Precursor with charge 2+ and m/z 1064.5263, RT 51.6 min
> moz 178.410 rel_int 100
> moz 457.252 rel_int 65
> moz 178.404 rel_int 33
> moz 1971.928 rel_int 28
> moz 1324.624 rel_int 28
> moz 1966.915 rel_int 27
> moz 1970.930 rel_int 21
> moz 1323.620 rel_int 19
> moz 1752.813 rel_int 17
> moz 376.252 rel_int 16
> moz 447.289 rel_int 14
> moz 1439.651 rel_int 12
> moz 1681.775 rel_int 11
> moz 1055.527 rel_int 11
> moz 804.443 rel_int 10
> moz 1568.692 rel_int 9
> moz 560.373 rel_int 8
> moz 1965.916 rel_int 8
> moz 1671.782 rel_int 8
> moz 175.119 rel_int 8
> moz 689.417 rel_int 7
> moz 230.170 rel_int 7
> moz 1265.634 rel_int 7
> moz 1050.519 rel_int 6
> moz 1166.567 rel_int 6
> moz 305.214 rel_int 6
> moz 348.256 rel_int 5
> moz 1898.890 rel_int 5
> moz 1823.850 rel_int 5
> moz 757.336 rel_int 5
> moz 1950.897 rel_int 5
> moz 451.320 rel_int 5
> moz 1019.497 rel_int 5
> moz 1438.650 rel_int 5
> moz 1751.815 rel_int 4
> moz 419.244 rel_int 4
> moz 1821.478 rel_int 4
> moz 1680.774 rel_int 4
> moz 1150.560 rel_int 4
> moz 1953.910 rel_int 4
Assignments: y1 175.119, y3 419.244, y10 1150.560, y12 1324.624, y13 1439.651, y14 1568.692, y15 1681.775, y16 1752.813, b1 376.252, b2 447.289, b3 560.373, b4 689.417, b5 804.443, b16 1953.910, a1 348.256, precursor-H2O^2 1055.527, tag ion 305.214
Best match: (tmtpro)-AALEDSSGSSELQ(deam)EIMR 65% or (tmtpro)-AALEDSSGSSELQEIMR at M+1 25%
Protein: Epidermal growth factor receptor kinase substrate 8 (EPS8, Q12929)

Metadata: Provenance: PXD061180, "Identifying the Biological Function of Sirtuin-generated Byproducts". Taxonomy: Homo sapiens. Conditions of this sample: strain: HCT116; material: cell lysate; extract: soluble fraction after 48-58 °C heat gradient; multiplexed treatments: water control, O-acetyl-ADP-ribose, ADP-ribose, nicotinamide, NAD, AMP (1 mM each). Digestion: trypsin. Instrument: Orbitrap Fusion Lumos, HCD.